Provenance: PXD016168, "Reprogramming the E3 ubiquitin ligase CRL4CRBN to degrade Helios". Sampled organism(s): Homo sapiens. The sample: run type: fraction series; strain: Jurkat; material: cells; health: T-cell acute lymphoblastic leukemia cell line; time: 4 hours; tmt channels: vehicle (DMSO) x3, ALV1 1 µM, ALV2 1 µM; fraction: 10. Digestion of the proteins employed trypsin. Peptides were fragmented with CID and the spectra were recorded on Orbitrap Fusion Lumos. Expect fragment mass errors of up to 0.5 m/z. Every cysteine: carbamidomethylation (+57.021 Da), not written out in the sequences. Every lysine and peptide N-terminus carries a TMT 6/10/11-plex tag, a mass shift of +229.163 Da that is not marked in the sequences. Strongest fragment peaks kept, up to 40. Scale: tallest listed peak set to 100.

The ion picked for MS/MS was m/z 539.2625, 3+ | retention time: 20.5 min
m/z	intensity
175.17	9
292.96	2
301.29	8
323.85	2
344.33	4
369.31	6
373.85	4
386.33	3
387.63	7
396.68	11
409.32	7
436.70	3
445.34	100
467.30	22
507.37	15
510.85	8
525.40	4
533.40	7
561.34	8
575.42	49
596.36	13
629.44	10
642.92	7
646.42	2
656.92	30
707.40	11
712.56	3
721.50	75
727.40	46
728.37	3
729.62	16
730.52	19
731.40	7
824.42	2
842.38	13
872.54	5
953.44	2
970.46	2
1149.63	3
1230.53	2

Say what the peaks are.
y1 +R 175.17 | y3 +YE 467.30 | y4 +E 596.36 | y5 +M 727.40 | y6 +D 842.38 | y7 +Q 970.46 | y9 +PY 1230.53 | b1 +R 386.33 | b3 +PY 646.42 | b3++ 323.85 | b5++ +QD 445.34 | b6++ +M 510.85 | b7 +E 1149.63 | b7++ 575.42 | b8++ +Y 656.92 | b9++ +E 721.50 | y6-H2O 824.42 | y7-NH3 953.44 | b3-NH3 629.44 | b5-NH3 872.54 | b9-H2O++ 712.56 | precursor-H2O+++ 533.40 | y5 isotope 728.37

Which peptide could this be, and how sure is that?
RPYQDMEYER
How sure: very high, 99%

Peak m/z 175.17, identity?
The peak at m/z 175.17 is y1: the last residue (R), charge 1+.